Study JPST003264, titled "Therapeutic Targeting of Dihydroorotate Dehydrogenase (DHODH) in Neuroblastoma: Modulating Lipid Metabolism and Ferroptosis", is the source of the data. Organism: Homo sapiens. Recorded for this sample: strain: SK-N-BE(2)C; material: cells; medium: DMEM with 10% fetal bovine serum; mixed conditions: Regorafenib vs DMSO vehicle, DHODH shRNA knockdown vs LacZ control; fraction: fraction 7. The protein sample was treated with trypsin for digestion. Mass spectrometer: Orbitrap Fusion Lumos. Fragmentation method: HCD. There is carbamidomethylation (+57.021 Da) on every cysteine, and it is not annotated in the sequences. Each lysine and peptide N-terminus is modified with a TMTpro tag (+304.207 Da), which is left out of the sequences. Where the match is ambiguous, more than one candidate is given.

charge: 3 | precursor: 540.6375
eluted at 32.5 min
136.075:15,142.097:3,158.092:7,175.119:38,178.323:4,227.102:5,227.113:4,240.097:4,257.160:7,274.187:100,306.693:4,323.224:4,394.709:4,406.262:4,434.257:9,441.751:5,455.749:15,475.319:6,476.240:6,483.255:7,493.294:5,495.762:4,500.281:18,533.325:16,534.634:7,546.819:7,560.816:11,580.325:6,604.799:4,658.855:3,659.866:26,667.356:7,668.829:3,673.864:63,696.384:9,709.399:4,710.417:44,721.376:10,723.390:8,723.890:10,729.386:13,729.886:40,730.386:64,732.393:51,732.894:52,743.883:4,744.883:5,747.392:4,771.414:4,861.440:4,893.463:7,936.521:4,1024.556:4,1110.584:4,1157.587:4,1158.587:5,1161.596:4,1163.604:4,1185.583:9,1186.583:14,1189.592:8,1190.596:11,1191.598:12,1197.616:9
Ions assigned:
158.092 → y1-17
175.119 → y1
227.102 → PE internal
257.160 → y2-17
274.187 → y2
406.262 → b1
455.749 → b6^2
483.255 → y4-17
493.294 → b2
495.762 → b7-17^2
500.281 → y4
534.634 → prec-18^3
560.816 → b8^2
580.325 → b3
667.356 → b4
673.864 → b10^2
710.417 → y6
893.463 → b6-17
936.521 → y8-17
1110.584 → y10-17
1197.616 → y11-17
Proposed sequence: TSSSSRPLPEVR - near certain
Molecular formula: C62[13C]7H119N19[15N]2O23; Intensity explained: 43%; Backbone bonds with an ion: 8 of 11; Protein: SH3 and PX domain-containing protein 2B (SH3PXD2B, A1X283); Position in protein: 768-779; Species: Homo sapiens; Measured neutral mass: 1618.891 Da; Order taken from the database: S5-R6, P7-L8, P9-E10